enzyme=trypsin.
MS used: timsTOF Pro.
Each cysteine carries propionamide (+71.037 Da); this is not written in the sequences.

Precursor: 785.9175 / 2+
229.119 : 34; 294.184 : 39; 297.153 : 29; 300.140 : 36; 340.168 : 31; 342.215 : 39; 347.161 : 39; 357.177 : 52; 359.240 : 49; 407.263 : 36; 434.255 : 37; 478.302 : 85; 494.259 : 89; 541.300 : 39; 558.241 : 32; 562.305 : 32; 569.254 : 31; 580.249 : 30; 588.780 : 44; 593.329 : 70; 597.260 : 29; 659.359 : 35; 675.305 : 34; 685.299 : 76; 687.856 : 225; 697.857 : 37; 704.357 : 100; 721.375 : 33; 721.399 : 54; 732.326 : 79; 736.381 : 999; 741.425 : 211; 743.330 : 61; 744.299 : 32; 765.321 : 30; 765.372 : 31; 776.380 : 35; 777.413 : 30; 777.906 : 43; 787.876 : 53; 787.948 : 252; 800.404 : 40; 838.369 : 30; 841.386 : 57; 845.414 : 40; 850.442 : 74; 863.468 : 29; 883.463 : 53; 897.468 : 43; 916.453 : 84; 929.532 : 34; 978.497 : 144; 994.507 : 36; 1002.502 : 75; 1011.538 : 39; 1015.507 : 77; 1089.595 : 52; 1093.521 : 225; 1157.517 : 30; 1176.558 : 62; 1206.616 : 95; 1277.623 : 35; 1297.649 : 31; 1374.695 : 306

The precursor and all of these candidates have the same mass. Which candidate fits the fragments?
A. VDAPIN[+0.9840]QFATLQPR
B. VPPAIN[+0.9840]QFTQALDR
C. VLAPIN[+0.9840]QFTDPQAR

The answer is B. Matches among the b and y ions: 1 for A, 12 for B and 1 for C.

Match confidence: 0.99
What each peak is: y7 = 850.442; y8 = 978.497; y9 = 1093.521; y10 = 1206.616; y11 = 1277.623; y12 = 1374.695; y12^2 = 687.856; y13^2 = 736.381; b3 = 294.184; b5 = 478.302; b6 = 593.329; b7 = 721.399; b7-NH3 = 704.357; parent-NH3^2 = 777.413; internal IN[+0.9840] = 229.119; internal IN[+0.9840]Q = 357.177; internal PPAIN[+0.9840] = 494.259